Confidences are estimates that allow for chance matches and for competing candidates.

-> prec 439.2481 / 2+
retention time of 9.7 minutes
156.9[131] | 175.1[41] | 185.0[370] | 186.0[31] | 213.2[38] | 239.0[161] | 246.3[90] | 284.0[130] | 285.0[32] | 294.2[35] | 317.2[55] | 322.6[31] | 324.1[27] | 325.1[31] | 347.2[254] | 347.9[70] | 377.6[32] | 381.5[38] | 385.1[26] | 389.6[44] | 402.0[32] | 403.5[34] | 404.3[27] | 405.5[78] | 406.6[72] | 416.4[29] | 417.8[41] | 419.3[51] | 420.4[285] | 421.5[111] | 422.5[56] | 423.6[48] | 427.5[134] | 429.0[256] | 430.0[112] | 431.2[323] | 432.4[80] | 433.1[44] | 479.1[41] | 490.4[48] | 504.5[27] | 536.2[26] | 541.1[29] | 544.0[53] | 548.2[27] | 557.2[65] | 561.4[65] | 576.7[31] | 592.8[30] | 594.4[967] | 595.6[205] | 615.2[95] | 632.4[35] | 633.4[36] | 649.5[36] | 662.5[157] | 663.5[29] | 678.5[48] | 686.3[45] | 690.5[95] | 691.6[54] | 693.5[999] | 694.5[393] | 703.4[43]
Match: ALVYNAAR - very strong, 99%
Molecular formula: C39H64N12O11
Precursor mass error: -0.1 ppm
Explained intensity: 43%
Source protein: Short/branched chain specific acyl-CoA dehydrogenase, mitochondrial (LEL_03610, A0A168J8G1)
Measured neutral mass: 876.482 Da
Annotated peaks: 693.5: y(6); 594.4: y(5); 694.5: y(6) M+1; 347.2: y(6)^2; 595.6: y(5) M+1; 246.3: y(2); 561.4: b(5); 317.2: y(3); 632.4: b(6)

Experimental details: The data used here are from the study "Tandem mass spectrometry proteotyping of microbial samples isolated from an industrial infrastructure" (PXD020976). Microbial isolates from water of two industrial radionuclide storage pools were cultured and identified by tandem mass spectrometry proteotyping (phylopeptidomics). Each isolate proteome was analysed to determine its taxonomy, with no experimental comparison between conditions. Cell pellets lysed in LDS buffer with bead-beating, short SDS-PAGE migration, in-gel trypsin digestion, nanoLC C18 gradient, LTQ-Orbitrap XL MS/MS. The protein sample was treated with trypsin for digestion. Fragment m/z values are accurate only to about 0.5.